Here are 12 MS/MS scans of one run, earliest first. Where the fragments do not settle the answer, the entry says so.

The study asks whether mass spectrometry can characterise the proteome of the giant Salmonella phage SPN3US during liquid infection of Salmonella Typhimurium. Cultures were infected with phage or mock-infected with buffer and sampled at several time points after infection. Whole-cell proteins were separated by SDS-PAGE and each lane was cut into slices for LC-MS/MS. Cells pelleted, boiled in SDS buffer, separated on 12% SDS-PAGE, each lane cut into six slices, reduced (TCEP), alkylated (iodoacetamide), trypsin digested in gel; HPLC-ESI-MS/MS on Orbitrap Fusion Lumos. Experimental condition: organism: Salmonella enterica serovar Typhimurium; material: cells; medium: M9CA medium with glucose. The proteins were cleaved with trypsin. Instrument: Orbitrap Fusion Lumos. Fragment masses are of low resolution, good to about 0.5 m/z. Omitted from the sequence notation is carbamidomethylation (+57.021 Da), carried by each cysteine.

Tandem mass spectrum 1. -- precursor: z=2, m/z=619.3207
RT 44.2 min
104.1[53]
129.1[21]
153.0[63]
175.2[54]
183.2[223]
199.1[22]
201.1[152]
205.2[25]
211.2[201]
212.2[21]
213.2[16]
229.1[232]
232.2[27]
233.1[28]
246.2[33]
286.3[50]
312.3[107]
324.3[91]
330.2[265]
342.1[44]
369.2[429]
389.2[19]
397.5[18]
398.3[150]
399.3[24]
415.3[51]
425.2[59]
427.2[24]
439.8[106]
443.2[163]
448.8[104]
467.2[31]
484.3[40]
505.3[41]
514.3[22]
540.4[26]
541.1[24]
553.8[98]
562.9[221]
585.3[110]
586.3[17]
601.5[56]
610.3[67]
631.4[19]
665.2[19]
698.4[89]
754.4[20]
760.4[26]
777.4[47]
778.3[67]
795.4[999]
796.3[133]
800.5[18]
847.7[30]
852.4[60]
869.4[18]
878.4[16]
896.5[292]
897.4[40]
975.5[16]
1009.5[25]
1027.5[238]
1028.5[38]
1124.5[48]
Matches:
  LPMTPITDHGR | 0.99
Calculated mass: 1236.6285 Da
Order taken from the database: none
Fragment assignments:
795.4	y7
369.2	y3
896.5	y8
1027.5	y9
183.2	a2
562.9	y10 2+
211.2	b2
443.2	b4
398.3	y7 2+
796.3	y7 isotope
585.3	y5
439.8	y8-H2O 2+
448.8	y8 2+
553.8	y10-H2O 2+
324.3	b3-H2O
698.4	y6
610.3	precursor-H2O 2+
778.3	y7-NH3
425.2	b4-H2O
175.2	y1
104.1	imm(M)
415.3	a4
1124.5	y10
777.4	y7-H2O
342.1	b3
484.3	y4
897.4	y8 isotope
1028.5	y9 isotope
467.2	y4-NH3
232.2	y2
540.4	b5
1009.5	y9-H2O
514.3	y9 2+
754.4	b7
869.4	b8
586.3	y5 isotope
878.4	y8-H2O

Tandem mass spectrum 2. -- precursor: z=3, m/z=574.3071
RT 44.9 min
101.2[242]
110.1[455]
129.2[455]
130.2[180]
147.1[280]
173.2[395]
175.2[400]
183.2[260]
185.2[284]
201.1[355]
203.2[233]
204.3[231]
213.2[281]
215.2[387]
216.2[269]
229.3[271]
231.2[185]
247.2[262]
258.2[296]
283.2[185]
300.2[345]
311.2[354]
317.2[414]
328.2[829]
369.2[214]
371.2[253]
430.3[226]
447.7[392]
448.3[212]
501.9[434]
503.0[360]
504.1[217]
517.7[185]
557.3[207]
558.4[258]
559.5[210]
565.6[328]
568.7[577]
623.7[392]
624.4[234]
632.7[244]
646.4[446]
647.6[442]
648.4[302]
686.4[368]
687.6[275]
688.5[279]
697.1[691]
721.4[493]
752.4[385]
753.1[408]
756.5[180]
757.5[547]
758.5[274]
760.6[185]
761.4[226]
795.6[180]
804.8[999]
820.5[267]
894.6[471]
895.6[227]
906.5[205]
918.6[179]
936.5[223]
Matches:
  LSQEQLQHAQQIAAR | 0.99
Calculated mass: 1719.9016 Da
Order taken from the database: Q5-Q7
Fragment assignments:
804.8	y14 2+
697.1	y12 2+
757.5	y7
894.6	y8
110.1	imm(H)
646.4	b11 2+
317.2	y3
175.2	y1
173.2	a2
447.7	y8 2+
686.4	y6
201.1	b2
311.2	b3-H2O
758.5	y7 isotope
183.2	b2-H2O
558.4	y5
632.7	y11 2+
895.6	y8 isotope
430.3	y4
795.6	y14-H2O 2+

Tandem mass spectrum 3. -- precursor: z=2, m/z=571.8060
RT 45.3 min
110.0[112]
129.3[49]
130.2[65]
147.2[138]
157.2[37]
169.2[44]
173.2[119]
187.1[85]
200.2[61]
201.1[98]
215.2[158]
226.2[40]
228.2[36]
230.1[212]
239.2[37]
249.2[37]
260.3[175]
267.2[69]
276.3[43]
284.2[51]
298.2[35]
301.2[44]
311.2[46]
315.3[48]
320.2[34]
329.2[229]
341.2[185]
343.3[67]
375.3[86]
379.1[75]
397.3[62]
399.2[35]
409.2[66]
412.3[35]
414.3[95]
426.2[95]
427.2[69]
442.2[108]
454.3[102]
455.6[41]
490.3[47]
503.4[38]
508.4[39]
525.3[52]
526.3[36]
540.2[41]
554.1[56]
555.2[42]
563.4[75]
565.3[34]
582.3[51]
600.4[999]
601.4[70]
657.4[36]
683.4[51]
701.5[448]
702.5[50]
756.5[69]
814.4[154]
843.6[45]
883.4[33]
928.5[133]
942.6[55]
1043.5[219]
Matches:
  VNDLTPQDLK | 0.50
  VDNLTPQDLK | 0.45
Fragment assignments for the leading candidate:
600.4	y5
701.5	y6
329.2	b3
1043.5	y9
260.3	y2
814.4	y7
147.2	y1
442.2	b4
414.3	a4
375.3	y3
601.4	y5 isotope
130.2	y1-NH3
525.3	b5-H2O
582.3	y5-H2O
683.4	y6-H2O
702.5	y6 isotope
311.2	b3-H2O
301.2	a3
503.4	y4
883.4	b8

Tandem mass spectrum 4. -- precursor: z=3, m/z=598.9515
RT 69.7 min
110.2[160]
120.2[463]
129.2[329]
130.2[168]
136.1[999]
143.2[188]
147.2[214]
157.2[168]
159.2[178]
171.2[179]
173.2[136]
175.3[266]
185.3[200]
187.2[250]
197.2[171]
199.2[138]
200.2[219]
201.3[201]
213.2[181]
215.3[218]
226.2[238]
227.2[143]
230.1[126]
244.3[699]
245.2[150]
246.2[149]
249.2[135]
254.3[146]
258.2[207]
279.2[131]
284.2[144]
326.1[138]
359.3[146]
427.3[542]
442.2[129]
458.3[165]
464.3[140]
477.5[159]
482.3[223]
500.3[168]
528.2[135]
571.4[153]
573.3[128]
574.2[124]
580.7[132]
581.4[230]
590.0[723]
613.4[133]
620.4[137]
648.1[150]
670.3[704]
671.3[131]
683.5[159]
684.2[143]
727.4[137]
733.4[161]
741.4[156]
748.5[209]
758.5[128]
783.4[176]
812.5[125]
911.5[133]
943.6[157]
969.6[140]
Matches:
  EIGEALYDAYPDVDPK | 0.99
Calculated mass: 1793.8360 Da
Order taken from the database: E1-A5, Y7-Y10
Fragment assignments:
136.1	imm(Y)
670.3	y6
244.3	y2
129.2	y1-H2O
215.3	a2 or b4 2+
147.2	y1
748.5	y13 2+ or a7
500.3	b5
458.3	y4
359.3	y3
613.4	b6
671.3	y6 isotope
573.3	y5
758.5	b7-H2O

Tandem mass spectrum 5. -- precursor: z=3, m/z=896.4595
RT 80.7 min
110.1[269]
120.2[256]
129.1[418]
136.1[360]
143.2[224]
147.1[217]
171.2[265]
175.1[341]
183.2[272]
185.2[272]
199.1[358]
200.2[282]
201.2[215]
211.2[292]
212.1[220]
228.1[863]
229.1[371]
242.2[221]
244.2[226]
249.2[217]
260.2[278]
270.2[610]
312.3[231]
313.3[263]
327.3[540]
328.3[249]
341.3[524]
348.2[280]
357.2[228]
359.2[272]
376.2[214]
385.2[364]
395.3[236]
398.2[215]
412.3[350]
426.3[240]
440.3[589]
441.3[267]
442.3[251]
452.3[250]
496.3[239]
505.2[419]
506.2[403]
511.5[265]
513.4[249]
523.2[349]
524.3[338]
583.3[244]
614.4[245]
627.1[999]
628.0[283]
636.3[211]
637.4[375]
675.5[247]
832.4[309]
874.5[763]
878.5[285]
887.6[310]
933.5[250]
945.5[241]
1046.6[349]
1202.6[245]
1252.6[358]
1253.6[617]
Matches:
  GVIATPGGVTNLDAM[Oxidation]DITAPYTPGALR | 0.90
Calculated mass: 2686.3636 Da
Order taken from the database: G1-I3, T5-I17, P20-Y21, P23-G24, A25-L26
Fragment assignments:
874.5	y8
270.2	b3
341.3	b4
129.1	a2
136.1	imm(Y)
1046.6	y10
175.1	y1
359.2	y3
513.4	y5
614.4	y6
945.5	y9
496.3	y5-NH3
242.2	a3
398.2	y4-H2O

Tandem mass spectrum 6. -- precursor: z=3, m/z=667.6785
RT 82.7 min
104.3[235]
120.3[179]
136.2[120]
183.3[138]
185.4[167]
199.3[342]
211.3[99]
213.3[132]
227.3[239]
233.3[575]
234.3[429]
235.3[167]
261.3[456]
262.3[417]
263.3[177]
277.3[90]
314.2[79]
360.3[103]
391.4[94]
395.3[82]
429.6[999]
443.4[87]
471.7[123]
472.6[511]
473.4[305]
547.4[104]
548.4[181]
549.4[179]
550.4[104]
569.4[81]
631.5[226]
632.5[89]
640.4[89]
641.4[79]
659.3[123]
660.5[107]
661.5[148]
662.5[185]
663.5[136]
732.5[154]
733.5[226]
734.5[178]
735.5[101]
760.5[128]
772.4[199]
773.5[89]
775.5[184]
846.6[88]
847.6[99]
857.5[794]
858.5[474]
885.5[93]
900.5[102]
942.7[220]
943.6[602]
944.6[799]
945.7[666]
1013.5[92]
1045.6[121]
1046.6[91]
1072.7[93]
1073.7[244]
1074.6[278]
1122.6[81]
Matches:
  LITDEAELAGMPESALAAAK | 0.99
Calculated mass: 2000.0136 Da
Order taken from the database: T3-D4, E5-E7, S14-A15, A17-K20
Fragment assignments:
429.6	y9 2+
944.6	y19 2+
857.5	y9
858.5	y9 isotope
199.3	a2
473.4	y5
227.3	b2
104.3	imm(M)
631.5	y7
772.4	b7
760.5	y8
1045.6	y11
360.3	y4
885.5	b8
1013.5	b10
1046.6	y11 isotope
632.5	y7 isotope
773.5	b7 isotope
443.4	b4

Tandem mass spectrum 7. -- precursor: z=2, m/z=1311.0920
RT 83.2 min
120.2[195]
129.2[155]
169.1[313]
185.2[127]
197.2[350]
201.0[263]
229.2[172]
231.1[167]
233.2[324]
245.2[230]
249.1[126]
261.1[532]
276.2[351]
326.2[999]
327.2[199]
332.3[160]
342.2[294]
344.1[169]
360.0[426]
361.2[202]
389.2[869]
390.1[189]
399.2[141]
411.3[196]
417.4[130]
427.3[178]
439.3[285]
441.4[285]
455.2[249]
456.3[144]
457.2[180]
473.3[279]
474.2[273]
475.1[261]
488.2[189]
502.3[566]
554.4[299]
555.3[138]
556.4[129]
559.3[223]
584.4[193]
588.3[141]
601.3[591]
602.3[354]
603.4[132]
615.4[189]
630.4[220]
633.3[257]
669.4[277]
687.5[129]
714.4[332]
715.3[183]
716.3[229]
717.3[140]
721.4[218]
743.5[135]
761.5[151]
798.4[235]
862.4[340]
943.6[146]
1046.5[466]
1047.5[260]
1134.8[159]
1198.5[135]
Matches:
  CDLLVIKPDEYQTPVELDDEDD | 0.90
Calculated mass: 2620.1738 Da
Order taken from the database: C1-D2, K7-T13, P14-E16, L17-E20
Fragment assignments:
389.2	b3
601.3	b5
502.3	b4
1046.5	y9
276.2	b2
714.4	b6
1047.5	y9 isotope
721.4	y6
390.1	b3 isotope
715.3	b6 isotope
231.1	y2-H2O
249.1	y2

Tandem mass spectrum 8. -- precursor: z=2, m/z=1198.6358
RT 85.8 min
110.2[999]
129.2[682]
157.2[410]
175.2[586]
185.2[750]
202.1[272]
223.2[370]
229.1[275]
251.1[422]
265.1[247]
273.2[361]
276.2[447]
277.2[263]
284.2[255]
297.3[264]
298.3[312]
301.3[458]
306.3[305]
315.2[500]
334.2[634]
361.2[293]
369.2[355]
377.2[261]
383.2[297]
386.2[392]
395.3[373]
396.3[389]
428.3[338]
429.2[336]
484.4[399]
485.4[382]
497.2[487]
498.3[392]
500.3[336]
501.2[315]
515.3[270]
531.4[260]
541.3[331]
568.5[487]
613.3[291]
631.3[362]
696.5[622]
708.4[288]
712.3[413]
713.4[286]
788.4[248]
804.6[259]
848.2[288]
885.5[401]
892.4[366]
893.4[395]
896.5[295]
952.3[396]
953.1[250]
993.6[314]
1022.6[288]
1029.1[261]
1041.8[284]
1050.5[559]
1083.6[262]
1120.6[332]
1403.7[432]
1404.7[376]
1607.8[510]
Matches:
  AIIPVHYAGAPADLDAIYALGER | 0.50
  AIIPVHYAGAPADLDALYALGER | 0.50
Fragment assignments for the leading candidate:
110.2	imm(H)
185.2	b2
175.2	y1
1403.7	y13
157.2	a2 or y1-H2O
952.3	y18 2+
1404.7	y13 isotope
395.3	b4
892.4	y8
631.3	b6
1120.6	y10
993.6	b10
298.3	b3
361.2	y3
613.3	b6-H2O
708.4	y6
377.2	b4-H2O
788.4	b16 2+

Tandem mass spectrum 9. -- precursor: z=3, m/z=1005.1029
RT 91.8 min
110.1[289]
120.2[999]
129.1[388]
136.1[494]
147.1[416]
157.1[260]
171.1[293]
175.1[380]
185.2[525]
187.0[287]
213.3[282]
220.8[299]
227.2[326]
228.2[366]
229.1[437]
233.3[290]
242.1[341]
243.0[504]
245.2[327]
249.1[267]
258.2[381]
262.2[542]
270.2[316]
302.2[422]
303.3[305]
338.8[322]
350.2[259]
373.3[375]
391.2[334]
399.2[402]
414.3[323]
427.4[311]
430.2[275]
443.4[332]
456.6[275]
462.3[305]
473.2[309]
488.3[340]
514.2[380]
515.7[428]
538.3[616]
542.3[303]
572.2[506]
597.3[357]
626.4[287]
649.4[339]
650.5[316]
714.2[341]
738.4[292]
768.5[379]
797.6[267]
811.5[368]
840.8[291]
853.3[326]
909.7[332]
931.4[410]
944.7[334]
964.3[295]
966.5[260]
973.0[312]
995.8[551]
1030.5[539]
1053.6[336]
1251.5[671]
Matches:
  TSGCSGM[Oxidation]AYVLEFVDEPTAEDTVFEDK | 0.90
Calculated mass: 3012.2893 Da
Order taken from the database: T1-Y9, L11-F13, V14-E16, P17-T18, A19-E20, T22-V23
Fragment assignments:
120.2	imm(F)
1251.5	y11
538.3	y4
262.2	y2
1030.5	b10
136.1	imm(Y)
147.1	y1
931.4	b9
129.1	y1-H2O
1053.6	y9
391.2	y3
853.3	y7
427.4	y7 2+
964.3	y8-H2O
171.1	b2-H2O
738.4	y6
626.4	y11 2+
797.6	y14 2+

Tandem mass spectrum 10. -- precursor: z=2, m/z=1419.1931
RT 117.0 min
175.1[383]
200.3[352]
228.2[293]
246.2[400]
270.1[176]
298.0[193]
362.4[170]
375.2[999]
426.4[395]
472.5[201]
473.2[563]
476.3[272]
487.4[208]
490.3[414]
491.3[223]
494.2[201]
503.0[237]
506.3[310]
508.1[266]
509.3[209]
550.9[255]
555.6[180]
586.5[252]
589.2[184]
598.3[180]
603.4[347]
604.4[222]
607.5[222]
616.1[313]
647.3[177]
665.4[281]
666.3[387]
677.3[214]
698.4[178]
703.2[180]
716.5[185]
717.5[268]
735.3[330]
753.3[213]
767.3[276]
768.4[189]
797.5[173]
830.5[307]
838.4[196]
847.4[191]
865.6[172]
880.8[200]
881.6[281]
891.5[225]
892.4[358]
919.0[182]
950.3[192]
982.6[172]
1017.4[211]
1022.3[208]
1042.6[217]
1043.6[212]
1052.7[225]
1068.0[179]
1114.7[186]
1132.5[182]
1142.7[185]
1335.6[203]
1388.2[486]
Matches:
  GGAGTFGFTILQETTHLM[Oxidation]ENLLDEAR | 0.90
Calculated mass: 2836.3702 Da
Order taken from the database: G1-E19
Fragment assignments:
375.2	y3
473.2	b6-H2O
490.3	y4
246.2	y2
175.1	y1
603.4	y5
830.5	y7
228.2	y2-H2O
891.5	b10-H2O
677.3	b8-H2O
716.5	y6
698.4	y6-H2O

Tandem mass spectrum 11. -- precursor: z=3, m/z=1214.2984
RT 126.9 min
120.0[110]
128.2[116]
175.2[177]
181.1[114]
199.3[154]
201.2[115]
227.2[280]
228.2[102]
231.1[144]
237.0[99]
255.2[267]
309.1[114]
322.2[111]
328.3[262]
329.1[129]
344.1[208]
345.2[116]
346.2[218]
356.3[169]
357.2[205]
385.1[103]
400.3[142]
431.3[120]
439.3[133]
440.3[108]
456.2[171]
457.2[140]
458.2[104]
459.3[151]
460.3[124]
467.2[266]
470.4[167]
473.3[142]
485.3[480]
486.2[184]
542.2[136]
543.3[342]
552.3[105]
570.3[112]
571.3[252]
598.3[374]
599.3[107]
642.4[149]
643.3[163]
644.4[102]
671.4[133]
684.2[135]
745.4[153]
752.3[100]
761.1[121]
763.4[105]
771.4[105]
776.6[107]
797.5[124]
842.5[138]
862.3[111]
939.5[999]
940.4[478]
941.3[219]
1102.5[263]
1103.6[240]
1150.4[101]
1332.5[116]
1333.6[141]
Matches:
  GIGPMTATAIVASIGNGHDFKNGRQFSAWLGLTPR | 0.90
Calculated mass: 3639.8733 Da
Order taken from the database: G1-M5, T6-D19, F20-A28, W29-L30, G31-P34
Fragment assignments:
939.5	y16 2+
543.3	y5
255.2	y2-NH3
175.2	y1
456.2	b5
842.5	y7
120.0	imm(F)

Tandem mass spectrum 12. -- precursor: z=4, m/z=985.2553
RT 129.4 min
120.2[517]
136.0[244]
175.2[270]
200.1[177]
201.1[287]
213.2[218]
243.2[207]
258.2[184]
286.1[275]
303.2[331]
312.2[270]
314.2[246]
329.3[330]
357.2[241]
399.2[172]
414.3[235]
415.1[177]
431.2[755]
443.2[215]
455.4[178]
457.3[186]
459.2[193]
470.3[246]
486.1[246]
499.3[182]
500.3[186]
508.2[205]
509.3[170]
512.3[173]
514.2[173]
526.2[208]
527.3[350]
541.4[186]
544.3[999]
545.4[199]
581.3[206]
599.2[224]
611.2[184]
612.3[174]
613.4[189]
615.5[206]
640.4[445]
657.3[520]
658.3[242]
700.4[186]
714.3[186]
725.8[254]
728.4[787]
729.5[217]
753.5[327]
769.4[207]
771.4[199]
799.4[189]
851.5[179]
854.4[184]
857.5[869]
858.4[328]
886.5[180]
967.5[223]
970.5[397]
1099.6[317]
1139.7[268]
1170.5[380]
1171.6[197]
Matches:
  ISGVLGLLEQEPDVFLQSGAQADDGEVAEIEALIQQR | 0.99
Calculated mass: 3936.9957 Da
Order taken from the database: I1-S2, E9-E11, P12-V27
Fragment assignments:
544.3	y4
857.5	y7
728.4	y6
431.2	y3
657.3	y5
120.2	imm(F)
640.4	b7
970.5	y8
1170.5	y10
527.3	b6
303.2	y2
329.3	y5 2+
858.4	y7 isotope
753.5	b8
1099.6	y9
201.1	b2
286.1	y2-NH3
175.2	y1
1139.7	b11
470.3	b5
658.3	y5 isotope
357.2	b4
729.5	y6 isotope
545.4	y4 isotope
1171.6	y10 isotope
258.2	b3
499.3	a6